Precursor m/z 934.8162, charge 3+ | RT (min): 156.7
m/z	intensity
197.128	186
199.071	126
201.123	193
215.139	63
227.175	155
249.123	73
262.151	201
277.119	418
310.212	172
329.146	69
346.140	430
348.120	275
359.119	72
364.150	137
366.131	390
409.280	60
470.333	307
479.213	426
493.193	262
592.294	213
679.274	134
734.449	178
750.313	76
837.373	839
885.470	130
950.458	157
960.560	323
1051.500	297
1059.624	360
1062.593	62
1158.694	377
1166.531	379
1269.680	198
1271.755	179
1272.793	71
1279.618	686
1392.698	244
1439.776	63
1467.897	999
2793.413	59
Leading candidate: DTFEWAQENDVPVIVVSSGMKPIIK (90%)
Mods: none
Elemental formula: C127H200N30O39S
Precursor mass error: -1.5 ppm
Intensity explained: 41%
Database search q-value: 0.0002
From protein: Polyol phosphate phosphatase PYP1 (PYP1, P53981)
Neutral mass: 2801.427 Da
Order not shown by the fragments: D1-F3, Q7-V11, P12-I14, S17-K21, P22-K25
Ions assigned: 1467.897 = y14 | 346.140 = b3-H2O | 1158.694 = y11 | 1059.624 = y10 | 960.560 = y9 | 470.333 = y4 | 493.193 = b4 | 734.449 = y14++ | 310.212 = internal PVI | 364.150 = b3 | 679.274 = b5 | 199.071 = b2-H2O | 750.313 = b6 | 359.119 = internal END | 329.146 = internal AQE | 1062.593 = y20++ | 409.280 = internal VPVI

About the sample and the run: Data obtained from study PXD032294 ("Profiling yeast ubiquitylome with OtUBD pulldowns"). The analysed material came from Saccharomyces cerevisiae. Sample conditions: material: whole cell lysate, affinity pulldown eluate; medium: YPD; time: mid-exponential phase. Digestion protease: trypsin. Acquisition instrument: Q Exactive.